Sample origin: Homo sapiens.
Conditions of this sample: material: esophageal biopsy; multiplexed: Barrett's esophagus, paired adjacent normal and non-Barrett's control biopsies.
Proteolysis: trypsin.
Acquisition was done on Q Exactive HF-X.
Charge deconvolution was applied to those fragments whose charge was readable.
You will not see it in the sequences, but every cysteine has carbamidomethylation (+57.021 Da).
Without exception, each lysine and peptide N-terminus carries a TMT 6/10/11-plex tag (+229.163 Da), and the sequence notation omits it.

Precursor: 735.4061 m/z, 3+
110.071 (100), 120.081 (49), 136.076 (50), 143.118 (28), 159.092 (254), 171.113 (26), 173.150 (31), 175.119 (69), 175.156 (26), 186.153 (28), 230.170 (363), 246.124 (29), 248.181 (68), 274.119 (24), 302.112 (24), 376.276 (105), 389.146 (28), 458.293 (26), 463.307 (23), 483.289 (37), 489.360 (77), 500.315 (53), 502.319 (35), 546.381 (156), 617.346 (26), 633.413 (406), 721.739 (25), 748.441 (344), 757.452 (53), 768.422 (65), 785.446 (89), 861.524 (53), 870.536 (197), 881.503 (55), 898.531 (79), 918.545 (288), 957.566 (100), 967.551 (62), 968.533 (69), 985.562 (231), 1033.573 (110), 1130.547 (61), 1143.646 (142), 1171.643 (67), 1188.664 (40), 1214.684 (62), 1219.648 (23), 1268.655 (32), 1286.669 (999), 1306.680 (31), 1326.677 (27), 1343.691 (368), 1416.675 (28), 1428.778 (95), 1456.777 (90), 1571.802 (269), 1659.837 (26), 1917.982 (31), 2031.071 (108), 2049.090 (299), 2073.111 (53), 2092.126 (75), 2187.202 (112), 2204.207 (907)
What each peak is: {"b9": 1286.669, "p": 2204.207, "y4": 633.413, "b10": 1343.691, "whole tag": 230.170, "y5": 748.441, "y7": 918.545, "b12": 1571.802, "imm. W": 159.092, "b7": 985.562, "a6": 870.536, "y3": 546.381, "a8": 1143.646, "y8": 1033.573, "a7": 957.566, "a11": 1428.778, "b11": 1456.777, "b5": 785.446, "b6": 898.531, "y2": 489.360, "b7-NH3": 968.533, "b8": 1171.643, "b5-NH3": 768.422, "b7-H2O": 967.551, "b6-NH3": 881.503, "a5": 757.452, "y6": 861.524, "b15": 2073.111, "b2": 500.315, "b2-NH3": 483.289, "int(SGK)": 502.319, "b9-H2O": 1268.655, "y10": 1306.680, "int(SW-CO)": 246.124, "int(SWD)": 389.146, "int(GL-CO)": 143.118, "int(GL)": 171.113, "int(DSGK)": 617.346, "int(SW)": 274.119, "int(WD)": 302.112, "y9": 1219.648}
What it could be:
#1 NRPTSISWDGLDSGKL: 0.99
Theoretical neutral mass: 2203.2003 Da; Precursor error: -1.7 ppm; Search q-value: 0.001; Protein's organism: Homo sapiens; Observed mass: 2203.196 Da; Peptide ends: one end was not made by the enzyme